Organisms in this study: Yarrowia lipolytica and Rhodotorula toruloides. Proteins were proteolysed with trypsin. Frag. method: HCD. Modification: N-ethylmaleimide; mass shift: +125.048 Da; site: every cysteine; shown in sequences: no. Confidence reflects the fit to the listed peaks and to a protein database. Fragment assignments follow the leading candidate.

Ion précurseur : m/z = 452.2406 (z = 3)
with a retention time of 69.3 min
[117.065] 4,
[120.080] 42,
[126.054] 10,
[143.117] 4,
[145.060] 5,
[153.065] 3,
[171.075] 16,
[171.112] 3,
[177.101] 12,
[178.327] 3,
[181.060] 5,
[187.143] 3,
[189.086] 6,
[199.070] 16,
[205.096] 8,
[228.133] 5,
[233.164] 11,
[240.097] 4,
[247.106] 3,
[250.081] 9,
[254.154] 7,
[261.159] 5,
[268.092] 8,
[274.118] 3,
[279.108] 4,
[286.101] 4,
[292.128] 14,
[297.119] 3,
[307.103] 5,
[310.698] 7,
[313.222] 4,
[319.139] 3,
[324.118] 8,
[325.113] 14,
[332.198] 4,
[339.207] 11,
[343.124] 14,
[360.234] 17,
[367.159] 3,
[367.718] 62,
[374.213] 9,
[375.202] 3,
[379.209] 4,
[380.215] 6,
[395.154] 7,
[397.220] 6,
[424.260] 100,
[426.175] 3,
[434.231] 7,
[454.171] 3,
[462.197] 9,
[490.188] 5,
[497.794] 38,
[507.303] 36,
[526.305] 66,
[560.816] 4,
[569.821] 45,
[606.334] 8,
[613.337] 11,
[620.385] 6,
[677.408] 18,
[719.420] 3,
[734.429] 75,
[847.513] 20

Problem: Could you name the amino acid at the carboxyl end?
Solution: Residue: lysine (K).

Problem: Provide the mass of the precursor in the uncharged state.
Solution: 1353.700 Da = 3 × (m/z − 1.00728).

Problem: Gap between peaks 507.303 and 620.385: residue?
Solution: The interval measures 113.082 and matches leucine or isoleucine (L/I), residue mass 113.084.

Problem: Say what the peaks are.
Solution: int(SG-CO) = 117.065 | imm. F = 120.080 | int(LG-CO) = 143.117 | int(SG) = 145.060 | int(LG) = 171.112 | int(GF-CO) = 177.101 | a2 = 189.086 | b2-H2O = 199.070 | int(GF) = 205.096 | int(LGG) = 228.133 | int(FL-CO) = 233.164 | y4^2 = 254.154 | int(FL) = 261.159 | int(SGF-H2O) = 274.118 | b3-H2O = 286.101 | int(SGF) = 292.128 | y5^2 = 310.698 | y6^2 = 339.207 | b4-H2O = 343.124 | y3 = 360.234 | y7^2 = 367.718 | int(GFLG) = 375.202 | y11^3 = 380.215 | y8^2 = 424.260 | b5-H2O = 490.188 | y9^2 = 497.794 | y4 = 507.303 | y10^2 = 526.305 | y11-H2O^2 = 560.816 | y11^2 = 569.821 | y12^2 = 613.337 | y5 = 620.385 | y6 = 677.408 | y7 = 734.429 | y8 = 847.513

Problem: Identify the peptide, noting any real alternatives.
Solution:
1) ESSGFLGGLFGRK (0.99)